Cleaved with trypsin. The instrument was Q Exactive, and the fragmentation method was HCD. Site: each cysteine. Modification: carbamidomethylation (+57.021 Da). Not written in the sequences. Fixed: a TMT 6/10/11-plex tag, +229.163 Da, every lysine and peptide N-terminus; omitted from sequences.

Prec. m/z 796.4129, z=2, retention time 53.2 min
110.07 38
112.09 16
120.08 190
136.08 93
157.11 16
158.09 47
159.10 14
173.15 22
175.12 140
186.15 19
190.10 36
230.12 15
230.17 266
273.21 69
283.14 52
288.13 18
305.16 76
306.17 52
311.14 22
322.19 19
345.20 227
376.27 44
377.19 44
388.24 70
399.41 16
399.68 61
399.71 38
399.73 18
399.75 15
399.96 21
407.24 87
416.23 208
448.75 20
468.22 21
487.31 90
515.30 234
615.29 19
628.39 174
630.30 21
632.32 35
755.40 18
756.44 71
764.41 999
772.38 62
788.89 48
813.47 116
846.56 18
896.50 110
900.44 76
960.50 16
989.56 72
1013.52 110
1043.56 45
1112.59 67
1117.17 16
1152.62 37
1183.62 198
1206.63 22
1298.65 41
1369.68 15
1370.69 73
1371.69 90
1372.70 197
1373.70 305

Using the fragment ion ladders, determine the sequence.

Charge 2+ and m/z 796.4129 put the neutral mass of the precursor at 1590.811 Da.

y series, read from the C-terminus, beginning at water plus a proton (19.018):
y1 175.12: +156.10 = R
y2 322.19: +147.07 = F
y4 632.32: +310.13 = possibly F + Y
Step from the final y ion to the whole peptide (MH+): 959.50 = a gap, left open

b series read N-terminus first; origin at a proton (1.007):
b1 345.20: +344.19 = D with the terminal +229.16
b2 416.23: +71.03 = A
b3 515.30: +99.07 = V
b4 628.39: +113.09 = L/I
b5 756.44: +128.05 = Q
b6 813.47: +57.03 = G
b7 960.50: +147.03 = M(+15.99)

That gives DAVLQGM[+15.9949]{310.13}FR; these steps do not settle the rest. Mass does not tell L from I, so L stands for either.

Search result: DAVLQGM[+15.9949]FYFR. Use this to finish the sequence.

The gap of 310.13 is FY, calculated 310.132.
The whole peptide comes to 1590.807 Da, against 1590.811 measured.

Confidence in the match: 99%
Ions assigned: {"parent-CH4SO++": 764.41, "whole tag": 230.17, "b3+": 515.30, "b1+": 345.20, "b2+": 416.23, "y10-CH4SO+": 1183.62, "imm. F": 120.08, "b4+": 628.39, "y1+": 175.12, "b6+": 813.47, "y8-CH4SO+": 1013.52, "b7-CH4SO+": 896.50, "imm. Y": 136.08, "a3+": 487.31, "y2-NH3+": 305.16, "y7-CH4SO+": 900.44, "b5+": 756.44, "a2+": 388.24, "y9-CH4SO+": 1112.59, "y6-CH4SO+": 772.38, "y1-NH3+": 158.09, "y4+": 632.32, "b9-CH4SO+": 1206.63, "y3-NH3+": 468.22, "y2+": 322.19, "y4-NH3+": 615.29, "y1-H2O+": 157.11, "b7+": 960.50, "imm. R-NH3": 112.09}